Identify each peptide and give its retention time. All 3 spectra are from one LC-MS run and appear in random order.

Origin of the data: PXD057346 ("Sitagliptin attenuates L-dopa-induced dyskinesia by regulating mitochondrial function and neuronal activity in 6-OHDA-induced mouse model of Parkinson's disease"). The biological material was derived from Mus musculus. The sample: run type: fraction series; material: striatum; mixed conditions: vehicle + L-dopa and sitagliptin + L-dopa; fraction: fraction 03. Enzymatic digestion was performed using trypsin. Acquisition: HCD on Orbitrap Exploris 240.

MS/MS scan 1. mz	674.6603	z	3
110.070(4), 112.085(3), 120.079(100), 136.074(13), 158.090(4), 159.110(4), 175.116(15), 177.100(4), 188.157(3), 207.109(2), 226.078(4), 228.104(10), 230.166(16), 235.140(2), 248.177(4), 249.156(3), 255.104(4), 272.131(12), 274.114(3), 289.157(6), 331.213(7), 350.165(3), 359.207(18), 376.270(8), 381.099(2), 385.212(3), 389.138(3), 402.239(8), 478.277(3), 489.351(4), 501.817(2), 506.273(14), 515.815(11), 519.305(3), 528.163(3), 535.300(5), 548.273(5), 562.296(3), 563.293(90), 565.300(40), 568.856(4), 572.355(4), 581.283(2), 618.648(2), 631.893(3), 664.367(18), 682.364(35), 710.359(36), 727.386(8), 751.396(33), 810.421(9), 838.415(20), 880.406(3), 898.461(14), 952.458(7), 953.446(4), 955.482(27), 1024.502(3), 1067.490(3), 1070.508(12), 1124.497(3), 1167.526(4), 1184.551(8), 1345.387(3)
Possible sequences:
1) (+229.16)-EFGFQNN(+0.98)GFSVYINR 0.99
Interpreted peaks:
R-NH3 immonium: 112.085
F immonium: 120.079
Y immonium: 136.074
y1-NH3: 158.090
y1: 175.116
whole tag: 230.166
y2-NH3: 272.131
y2: 289.157
a1: 331.213
int SVY: 350.165
b1: 359.207
y3-NH3: 385.212
y3: 402.239
a2: 478.277
b2: 506.273
a3: 535.300
y4-NH3: 548.273
b3: 563.293
y4: 565.300
y5: 664.367
a4: 682.364
b4: 710.359
y6: 751.396
a5: 810.421
b5: 838.415
y7: 898.461
b6: 952.458
y8: 955.482
b7: 1067.490
y9: 1070.508
b8: 1124.497
y10-NH3: 1167.526
y10: 1184.551
RT (min): 93.5

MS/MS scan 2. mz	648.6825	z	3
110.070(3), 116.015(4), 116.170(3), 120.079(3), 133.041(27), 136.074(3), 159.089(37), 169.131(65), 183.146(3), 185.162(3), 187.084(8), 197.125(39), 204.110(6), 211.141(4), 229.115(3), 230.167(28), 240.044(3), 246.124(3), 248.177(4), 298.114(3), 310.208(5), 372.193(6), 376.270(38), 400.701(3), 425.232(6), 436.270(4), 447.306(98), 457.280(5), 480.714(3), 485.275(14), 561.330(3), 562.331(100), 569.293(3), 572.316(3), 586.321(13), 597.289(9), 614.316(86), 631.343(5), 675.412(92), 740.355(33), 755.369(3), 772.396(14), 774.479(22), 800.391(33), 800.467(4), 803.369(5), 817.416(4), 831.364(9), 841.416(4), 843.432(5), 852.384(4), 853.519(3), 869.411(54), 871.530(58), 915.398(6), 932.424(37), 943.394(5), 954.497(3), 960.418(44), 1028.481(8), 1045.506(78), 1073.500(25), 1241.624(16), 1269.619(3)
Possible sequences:
1) RNTLEWC(+57.02)LPVIDAK(+229.16) 0.99
Interpreted peaks:
C(cam) immonium: 133.041
W immonium: 159.089
int PV-CO: 169.131
int LP-CO: 183.146
int PV: 197.125
int LP: 211.141
int ID: 229.115
whole tag: 230.167
int LPV: 310.208
b3: 372.193
y1: 376.270
b6++: 400.701
int PVID: 425.232
y6++: 436.270
y2: 447.306
a4: 457.280
b7++: 480.714
b4: 485.275
y3: 562.331
a5: 586.321
b5-NH3: 597.289
b5: 614.316
y4: 675.412
b12-H2O++: 740.355
a6: 772.396
y5: 774.479
b6: 800.391
y6-H2O: 853.519
y6: 871.530
a7: 932.424
b7-NH3: 943.394
b7: 960.418
a8: 1045.506
b8: 1073.500
a10: 1241.624
b10: 1269.619
RT (min): 76.6

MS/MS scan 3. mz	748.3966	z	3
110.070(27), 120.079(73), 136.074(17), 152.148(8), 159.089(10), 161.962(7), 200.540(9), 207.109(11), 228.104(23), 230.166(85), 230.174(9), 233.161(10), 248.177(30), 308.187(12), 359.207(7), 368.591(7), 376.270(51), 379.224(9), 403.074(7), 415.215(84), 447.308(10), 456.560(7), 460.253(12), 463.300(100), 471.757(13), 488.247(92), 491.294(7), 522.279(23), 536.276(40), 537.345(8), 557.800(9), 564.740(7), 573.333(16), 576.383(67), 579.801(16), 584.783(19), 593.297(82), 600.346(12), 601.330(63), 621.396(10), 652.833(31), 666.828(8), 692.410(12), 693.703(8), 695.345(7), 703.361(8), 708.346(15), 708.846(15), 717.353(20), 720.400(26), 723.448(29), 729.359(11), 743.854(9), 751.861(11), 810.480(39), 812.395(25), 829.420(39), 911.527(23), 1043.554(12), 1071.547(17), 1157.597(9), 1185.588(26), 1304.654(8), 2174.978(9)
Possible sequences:
1) (+229.16)-QREADIQ(+0.98)NFTSFISK(+229.16) 0.98
Interpreted peaks:
F immonium: 120.079
whole tag: 230.166
y1: 376.270
b5++: 415.215
y2: 463.300
b6++: 471.757
b7++: 536.276
y3: 576.383
b8-NH3++: 584.783
b8++: 593.297
b9++: 666.828
b10-H2O++: 708.346
b10-NH3++: 708.846
b10++: 717.353
y4: 723.448
b11-H2O++: 751.861
y5: 810.480
b5-NH3: 812.395
b5: 829.420
y6: 911.527
a7: 1043.554
b7: 1071.547
a8: 1157.597
b8: 1185.588
RT (min): 75.9